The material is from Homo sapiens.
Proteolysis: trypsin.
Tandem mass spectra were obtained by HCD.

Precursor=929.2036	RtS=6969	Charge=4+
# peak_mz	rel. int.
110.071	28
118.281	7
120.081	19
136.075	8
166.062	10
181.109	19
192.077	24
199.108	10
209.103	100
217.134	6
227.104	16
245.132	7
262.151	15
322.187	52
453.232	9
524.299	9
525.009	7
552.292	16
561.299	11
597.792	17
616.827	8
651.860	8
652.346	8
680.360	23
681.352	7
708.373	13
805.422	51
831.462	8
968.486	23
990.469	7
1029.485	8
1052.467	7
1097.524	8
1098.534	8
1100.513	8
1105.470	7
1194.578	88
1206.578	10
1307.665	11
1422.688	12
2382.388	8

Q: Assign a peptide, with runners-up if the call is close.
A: AHLMVQPLGFHAPDC[+57.0215]GKEGFVDLPEYPFGLESR
Certainty: almost certain, 99%

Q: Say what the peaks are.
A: 209.10 (b2); 1194.58 (y10); 322.19 (b3); 805.42 (y7); 110.07 (immonium H); 968.49 (y8); 680.36 (b6); 181.11 (a2); 120.08 (immonium F); 597.79 (y10 2+); 227.10 (int. PE); 552.29 (b5); 262.15 (y2); 708.37 (y6); 1422.69 (y12); 1307.67 (y11); 561.30 (y5); 1206.58 (y21 2+); 199.11 (int. PE-CO); 453.23 (b4); 524.30 (a5); 1098.53 (y9 isotope); 136.08 (immonium Y); 1097.52 (y9); 1100.51 (y19 2+); 245.13 (int. LM)

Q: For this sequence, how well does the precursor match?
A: The calculated m/z is 929.2024, so the error is +1.2 ppm.

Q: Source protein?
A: S-methylmethionine--homocysteine S-methyltransferase BHMT2 (BHMT2, Q9H2M3), residues 233 to 265.

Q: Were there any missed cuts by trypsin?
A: Cleavage did not occur after K17; the total is 1.

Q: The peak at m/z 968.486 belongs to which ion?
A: The signal at m/z 968.486 corresponds to y8, namely the last 8 residues (YPFGLESR), charge 1+.